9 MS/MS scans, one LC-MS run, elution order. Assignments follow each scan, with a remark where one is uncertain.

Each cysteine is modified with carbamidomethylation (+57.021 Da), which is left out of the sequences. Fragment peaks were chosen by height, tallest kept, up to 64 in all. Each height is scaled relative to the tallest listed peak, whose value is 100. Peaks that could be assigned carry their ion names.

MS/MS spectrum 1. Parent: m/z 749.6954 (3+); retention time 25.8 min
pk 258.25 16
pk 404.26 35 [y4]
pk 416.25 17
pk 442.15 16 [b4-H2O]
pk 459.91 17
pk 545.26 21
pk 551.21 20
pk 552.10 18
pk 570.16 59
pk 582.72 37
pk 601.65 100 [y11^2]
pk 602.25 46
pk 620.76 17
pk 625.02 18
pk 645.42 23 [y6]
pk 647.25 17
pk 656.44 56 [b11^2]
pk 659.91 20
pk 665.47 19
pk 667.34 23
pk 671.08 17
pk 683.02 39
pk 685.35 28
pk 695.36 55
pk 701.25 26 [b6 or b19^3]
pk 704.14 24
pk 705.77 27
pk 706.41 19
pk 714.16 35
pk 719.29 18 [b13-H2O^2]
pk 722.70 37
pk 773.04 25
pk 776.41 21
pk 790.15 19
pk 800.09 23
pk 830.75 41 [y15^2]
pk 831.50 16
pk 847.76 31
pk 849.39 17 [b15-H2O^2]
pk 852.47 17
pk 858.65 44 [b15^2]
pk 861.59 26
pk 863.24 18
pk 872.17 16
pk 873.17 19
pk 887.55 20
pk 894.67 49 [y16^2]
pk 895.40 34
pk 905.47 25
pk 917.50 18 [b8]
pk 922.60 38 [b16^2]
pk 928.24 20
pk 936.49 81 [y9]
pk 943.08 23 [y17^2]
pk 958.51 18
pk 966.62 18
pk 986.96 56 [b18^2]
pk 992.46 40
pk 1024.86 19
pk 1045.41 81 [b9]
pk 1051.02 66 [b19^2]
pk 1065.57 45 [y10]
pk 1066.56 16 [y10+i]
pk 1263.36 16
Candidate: CTTN(-17.03)KLSEKHEGSFIQGAEK 0.75
Neutral mass: 2246.064 Da

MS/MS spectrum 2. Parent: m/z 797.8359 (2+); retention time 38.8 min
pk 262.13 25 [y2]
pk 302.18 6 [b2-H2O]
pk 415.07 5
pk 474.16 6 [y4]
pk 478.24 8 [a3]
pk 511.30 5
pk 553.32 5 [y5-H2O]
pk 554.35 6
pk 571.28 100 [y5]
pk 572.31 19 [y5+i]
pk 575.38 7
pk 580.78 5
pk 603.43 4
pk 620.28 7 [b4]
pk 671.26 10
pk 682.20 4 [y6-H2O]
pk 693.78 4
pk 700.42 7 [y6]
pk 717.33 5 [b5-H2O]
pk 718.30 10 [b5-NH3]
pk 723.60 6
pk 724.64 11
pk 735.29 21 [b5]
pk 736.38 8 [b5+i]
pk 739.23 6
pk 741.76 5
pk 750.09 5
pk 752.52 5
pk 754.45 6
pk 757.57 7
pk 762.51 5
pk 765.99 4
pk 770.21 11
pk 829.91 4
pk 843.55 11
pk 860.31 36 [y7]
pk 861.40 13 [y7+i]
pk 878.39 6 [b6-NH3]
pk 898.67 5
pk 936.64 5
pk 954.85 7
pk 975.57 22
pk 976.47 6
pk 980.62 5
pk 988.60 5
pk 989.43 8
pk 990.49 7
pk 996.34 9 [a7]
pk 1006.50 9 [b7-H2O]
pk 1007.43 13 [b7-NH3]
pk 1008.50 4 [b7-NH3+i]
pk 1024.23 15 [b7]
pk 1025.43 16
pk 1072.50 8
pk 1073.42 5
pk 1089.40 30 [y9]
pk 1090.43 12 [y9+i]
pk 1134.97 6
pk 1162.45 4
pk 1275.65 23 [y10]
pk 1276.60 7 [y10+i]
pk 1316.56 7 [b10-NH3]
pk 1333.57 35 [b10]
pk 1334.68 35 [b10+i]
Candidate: (+27.99)-KYWNDCEPPDSR 0.85
Chemical formula: C68H95N19O24S; Matched intensity: 67%; Neutral mass: 1593.657 Da

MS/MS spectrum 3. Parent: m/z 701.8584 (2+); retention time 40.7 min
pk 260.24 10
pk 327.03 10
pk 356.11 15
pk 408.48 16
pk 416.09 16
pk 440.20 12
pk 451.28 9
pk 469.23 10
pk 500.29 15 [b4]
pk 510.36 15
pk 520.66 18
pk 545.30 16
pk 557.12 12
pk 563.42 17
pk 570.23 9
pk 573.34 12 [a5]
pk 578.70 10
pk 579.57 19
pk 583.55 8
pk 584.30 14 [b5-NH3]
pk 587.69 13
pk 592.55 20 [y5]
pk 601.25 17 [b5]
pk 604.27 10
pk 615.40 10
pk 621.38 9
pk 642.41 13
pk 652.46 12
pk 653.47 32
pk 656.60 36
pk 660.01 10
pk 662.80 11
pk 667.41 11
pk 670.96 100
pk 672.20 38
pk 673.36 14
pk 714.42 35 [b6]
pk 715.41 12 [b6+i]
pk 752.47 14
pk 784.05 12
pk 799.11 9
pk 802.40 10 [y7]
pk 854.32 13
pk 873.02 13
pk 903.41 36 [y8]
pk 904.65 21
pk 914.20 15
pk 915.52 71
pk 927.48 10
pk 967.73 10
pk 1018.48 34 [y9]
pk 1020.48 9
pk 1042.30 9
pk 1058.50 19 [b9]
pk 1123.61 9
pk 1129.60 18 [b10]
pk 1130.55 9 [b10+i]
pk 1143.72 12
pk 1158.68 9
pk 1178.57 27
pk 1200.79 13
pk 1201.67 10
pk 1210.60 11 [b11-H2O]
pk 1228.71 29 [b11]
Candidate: (+27.99)-TVRDTLPSCAVR 0.75; or T(+27.99)VRDTLPSCAVR 0.10
Neutral mass: 1401.702 Da

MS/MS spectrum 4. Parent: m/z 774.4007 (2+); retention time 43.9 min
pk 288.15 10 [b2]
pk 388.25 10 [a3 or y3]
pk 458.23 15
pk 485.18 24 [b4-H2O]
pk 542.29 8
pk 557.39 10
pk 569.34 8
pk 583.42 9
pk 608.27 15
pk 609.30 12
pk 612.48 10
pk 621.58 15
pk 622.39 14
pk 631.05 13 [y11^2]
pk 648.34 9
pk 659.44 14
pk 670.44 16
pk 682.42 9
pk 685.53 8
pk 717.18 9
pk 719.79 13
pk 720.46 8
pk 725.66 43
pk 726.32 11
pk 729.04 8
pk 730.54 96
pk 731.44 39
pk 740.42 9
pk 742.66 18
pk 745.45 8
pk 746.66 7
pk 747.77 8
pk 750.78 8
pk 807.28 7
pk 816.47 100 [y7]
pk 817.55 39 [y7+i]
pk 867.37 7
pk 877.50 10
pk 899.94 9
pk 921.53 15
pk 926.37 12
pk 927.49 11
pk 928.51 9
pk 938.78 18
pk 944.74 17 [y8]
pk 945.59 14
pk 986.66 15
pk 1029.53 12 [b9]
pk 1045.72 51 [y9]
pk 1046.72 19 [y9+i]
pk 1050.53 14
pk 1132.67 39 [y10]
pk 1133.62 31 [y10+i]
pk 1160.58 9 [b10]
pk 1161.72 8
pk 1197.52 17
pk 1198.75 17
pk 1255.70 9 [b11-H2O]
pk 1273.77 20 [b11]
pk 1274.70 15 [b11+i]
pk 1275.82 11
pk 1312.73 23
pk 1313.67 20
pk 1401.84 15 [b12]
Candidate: (+27.99)-CVQSTKPSLMIQK 0.85
Chemical formula: C65H114N18O21S2; Matched intensity: 38%; Neutral mass: 1546.787 Da

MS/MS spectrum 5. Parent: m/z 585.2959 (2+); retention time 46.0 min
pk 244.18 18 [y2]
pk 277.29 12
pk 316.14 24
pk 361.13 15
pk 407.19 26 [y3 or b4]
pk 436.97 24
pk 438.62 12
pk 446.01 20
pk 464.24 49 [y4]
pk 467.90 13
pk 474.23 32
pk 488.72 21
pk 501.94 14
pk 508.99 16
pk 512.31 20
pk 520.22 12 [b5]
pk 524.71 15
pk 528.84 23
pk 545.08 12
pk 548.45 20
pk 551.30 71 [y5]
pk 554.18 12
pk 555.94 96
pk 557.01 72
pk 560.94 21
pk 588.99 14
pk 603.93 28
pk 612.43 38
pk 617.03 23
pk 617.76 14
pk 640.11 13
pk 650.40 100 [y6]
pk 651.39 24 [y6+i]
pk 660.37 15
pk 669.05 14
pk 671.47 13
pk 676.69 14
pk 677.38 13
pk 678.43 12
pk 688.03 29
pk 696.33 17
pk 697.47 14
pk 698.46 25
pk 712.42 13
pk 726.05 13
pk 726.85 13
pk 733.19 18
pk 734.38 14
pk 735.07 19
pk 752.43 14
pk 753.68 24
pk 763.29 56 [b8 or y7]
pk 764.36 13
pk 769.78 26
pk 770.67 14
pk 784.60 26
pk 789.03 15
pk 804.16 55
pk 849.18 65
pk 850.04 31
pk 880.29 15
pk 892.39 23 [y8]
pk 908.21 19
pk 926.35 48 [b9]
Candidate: GGYT(+27.99)LVSGYPK 0.70; or (+27.99)-GGYTLVSGYPK 0.15
Neutral mass: 1168.577 Da

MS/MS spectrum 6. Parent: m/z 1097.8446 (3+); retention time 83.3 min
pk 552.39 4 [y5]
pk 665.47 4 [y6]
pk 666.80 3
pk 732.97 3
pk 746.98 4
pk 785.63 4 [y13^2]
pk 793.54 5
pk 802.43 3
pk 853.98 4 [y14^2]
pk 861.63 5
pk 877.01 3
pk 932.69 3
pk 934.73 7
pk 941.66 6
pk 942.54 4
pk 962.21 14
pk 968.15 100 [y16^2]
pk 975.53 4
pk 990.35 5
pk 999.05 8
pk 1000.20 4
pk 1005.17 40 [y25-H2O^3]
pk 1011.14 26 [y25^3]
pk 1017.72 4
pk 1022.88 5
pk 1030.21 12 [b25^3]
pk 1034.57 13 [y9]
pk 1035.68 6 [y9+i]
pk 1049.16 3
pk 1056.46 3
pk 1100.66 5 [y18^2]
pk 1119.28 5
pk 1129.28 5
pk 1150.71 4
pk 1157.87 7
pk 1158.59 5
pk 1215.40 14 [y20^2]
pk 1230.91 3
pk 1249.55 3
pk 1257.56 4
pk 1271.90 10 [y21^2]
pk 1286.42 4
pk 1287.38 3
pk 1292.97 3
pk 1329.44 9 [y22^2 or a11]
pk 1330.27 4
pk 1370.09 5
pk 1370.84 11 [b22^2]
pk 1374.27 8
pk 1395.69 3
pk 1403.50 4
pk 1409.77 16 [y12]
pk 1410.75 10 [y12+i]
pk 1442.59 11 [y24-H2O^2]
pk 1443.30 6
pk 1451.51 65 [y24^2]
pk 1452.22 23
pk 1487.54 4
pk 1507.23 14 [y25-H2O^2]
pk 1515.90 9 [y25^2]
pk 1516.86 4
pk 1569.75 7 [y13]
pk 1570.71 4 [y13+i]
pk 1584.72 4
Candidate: FLEPFDIDDHQQ(+0.98)VHCPYDQLQIYANGK 0.25; or FLEPFDIDDHQQVHCPYDQLQIYANGK as its M+1 isotope 0.25; or FLEPFDIDDHQ(+0.98)QVHCPYDQLQIYANGK 0.20; or FLEPFDIDDHQQVHCPYDQLQ(+0.98)IYANGK 0.15
Neutral mass: 3290.512 Da

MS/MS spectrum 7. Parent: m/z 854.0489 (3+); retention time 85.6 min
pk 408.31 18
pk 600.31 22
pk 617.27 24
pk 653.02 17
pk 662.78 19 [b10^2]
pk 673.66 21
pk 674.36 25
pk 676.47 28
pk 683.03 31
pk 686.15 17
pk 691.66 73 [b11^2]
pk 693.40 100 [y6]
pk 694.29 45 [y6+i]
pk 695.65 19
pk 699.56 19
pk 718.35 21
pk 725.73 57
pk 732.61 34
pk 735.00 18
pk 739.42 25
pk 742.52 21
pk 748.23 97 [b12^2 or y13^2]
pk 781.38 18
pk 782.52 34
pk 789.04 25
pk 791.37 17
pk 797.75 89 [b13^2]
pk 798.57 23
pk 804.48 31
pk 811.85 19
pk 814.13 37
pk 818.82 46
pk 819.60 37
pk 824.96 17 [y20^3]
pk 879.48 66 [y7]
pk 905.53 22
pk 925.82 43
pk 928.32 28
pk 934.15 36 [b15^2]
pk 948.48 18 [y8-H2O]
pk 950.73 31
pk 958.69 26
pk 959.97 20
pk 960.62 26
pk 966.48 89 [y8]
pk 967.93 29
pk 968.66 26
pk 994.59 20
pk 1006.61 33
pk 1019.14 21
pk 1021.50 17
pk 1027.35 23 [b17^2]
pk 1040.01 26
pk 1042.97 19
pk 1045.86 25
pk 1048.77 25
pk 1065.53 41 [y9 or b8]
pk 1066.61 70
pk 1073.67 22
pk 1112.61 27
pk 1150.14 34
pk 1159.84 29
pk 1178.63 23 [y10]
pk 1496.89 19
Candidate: SPFNNRWYQMGIVSWGEGCDR as its M+1 isotope 0.85
Chemical formula: C112H159N33O33S2; Matched intensity: 35%; Neutral mass: 2559.125 Da (M+1 peak)

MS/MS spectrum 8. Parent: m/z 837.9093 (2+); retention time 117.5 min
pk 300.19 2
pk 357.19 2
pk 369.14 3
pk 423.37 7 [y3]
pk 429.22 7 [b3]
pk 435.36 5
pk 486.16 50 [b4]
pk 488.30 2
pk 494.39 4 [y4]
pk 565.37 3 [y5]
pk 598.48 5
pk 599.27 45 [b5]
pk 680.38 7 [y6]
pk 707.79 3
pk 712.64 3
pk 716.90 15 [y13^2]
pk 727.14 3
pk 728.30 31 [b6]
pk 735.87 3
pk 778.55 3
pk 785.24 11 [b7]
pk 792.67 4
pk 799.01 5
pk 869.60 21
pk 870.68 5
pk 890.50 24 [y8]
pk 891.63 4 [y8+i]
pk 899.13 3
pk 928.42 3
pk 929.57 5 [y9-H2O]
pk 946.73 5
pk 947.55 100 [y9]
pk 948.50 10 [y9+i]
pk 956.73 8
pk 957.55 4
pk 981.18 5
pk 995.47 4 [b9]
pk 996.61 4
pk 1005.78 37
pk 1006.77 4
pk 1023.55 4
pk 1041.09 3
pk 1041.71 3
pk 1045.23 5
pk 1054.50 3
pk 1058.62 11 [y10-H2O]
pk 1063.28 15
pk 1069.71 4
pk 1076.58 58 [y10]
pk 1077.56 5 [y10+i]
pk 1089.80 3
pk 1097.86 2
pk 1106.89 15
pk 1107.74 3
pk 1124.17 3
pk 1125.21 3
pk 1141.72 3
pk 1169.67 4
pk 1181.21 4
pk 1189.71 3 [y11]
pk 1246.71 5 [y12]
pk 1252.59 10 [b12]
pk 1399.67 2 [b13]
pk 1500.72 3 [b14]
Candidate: (+27.99)-DVWGIEGPIDAAFTR 0.90
Chemical formula: C76H111N19O24; Matched intensity: 66%; Neutral mass: 1673.804 Da

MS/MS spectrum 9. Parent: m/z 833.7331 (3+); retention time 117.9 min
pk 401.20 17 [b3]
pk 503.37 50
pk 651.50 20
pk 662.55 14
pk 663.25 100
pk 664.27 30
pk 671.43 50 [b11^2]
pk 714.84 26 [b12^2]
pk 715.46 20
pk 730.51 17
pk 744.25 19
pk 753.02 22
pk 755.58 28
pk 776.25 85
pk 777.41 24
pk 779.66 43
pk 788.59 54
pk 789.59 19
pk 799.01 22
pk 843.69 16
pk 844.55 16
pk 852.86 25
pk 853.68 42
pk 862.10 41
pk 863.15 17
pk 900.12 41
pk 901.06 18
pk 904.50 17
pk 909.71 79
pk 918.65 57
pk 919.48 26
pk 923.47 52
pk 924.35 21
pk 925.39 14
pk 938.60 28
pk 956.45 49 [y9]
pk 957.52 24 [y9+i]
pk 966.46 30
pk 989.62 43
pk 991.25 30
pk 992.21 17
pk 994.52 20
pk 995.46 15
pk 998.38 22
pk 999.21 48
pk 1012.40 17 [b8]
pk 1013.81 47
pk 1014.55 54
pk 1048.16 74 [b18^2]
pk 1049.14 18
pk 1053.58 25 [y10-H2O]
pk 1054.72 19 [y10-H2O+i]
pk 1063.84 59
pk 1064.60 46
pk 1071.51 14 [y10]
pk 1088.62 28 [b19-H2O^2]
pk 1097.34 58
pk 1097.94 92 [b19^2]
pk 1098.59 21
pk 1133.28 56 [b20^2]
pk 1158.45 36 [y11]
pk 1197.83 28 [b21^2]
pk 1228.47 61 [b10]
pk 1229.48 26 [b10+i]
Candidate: (+27.99)-SWVPHTFESELSDPVELLVAES 0.65; or S(+27.99)WVPHTFESELSDPVELLVAES 0.15; or SWVPHT(+27.99)FESELSDPVELLVAES 0.05
Neutral mass: 2498.177 Da

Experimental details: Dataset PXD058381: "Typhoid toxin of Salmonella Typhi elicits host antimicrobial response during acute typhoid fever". This sample is of Homo sapiens origin. Proteins were subjected to digestion with trypsin. Recorded with CID fragmentation (instrument: LTQ Orbitrap Elite). Fragment tolerance: 0.5 m/z.